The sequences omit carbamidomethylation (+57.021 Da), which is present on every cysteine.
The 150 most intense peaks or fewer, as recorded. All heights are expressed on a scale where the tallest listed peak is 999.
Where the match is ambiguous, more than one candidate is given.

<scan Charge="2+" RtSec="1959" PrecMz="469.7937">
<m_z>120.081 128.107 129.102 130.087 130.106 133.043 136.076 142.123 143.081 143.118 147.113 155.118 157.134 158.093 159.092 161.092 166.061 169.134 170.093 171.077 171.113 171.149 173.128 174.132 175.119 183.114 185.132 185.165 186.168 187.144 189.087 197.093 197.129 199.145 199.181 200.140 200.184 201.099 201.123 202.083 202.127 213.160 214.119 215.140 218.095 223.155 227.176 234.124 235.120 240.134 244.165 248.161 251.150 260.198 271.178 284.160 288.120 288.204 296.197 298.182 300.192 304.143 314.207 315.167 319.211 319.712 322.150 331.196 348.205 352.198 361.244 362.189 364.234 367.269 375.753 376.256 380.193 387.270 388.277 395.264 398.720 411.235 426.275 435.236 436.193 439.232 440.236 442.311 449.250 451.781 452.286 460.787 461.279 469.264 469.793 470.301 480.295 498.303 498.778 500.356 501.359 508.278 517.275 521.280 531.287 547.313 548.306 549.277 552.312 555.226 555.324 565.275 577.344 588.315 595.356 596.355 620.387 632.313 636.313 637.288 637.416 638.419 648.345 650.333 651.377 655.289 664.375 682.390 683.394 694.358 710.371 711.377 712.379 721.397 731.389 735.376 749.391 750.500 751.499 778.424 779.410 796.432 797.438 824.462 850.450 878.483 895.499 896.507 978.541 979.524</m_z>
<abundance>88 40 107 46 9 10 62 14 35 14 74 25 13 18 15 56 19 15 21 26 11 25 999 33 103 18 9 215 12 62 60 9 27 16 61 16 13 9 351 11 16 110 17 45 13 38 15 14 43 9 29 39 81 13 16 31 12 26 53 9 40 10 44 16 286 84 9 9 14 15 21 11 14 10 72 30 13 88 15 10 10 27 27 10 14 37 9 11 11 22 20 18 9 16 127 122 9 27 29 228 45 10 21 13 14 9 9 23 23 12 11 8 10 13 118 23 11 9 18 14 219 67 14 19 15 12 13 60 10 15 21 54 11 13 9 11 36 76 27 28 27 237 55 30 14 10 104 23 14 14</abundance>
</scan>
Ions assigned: 158.093 y1-NH3, 161.092 a2, 171.077 b2-H2O, 175.119 y1, 189.087 b2, 271.178 y2-NH3, 284.160 b3-H2O, 288.204 y2, 319.211 y5++, 319.712 y5++ 13C, 352.198 TLH internal, 364.234 LHL internal, 375.753 y6++, 376.256 y6++ 13C, 387.270 y3, 388.277 y3 13C, 411.235 a4, 426.275 y7++, 439.232 b4, 440.236 b4 13C, 460.787 precursor-H2O++, 461.279 precursor-NH3++, 469.793 precursor++, 500.356 y4, 501.359 y4 13C, 552.312 b5, 620.387 y5-NH3, 637.416 y5, 638.419 y5 13C, 651.377 b6, 750.500 y6, 751.499 y6 13C
Call: STLHLVLR, more likely than not, 65%; or STIHLVLR, less likely, 15%; or STLHLVIR, less likely, 15%
The I/L forms fit the peaks equally well.
Neutral mass: 937.573 Da

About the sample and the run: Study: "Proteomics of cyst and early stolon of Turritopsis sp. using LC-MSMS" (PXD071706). Experimental condition: organism: Turritopsis sp; material: early stolon; treatment: mechanical injury. Cleavage enzyme: trypsin. The mass spectrometer used was LTQ Orbitrap, with HCD as the fragmentation method.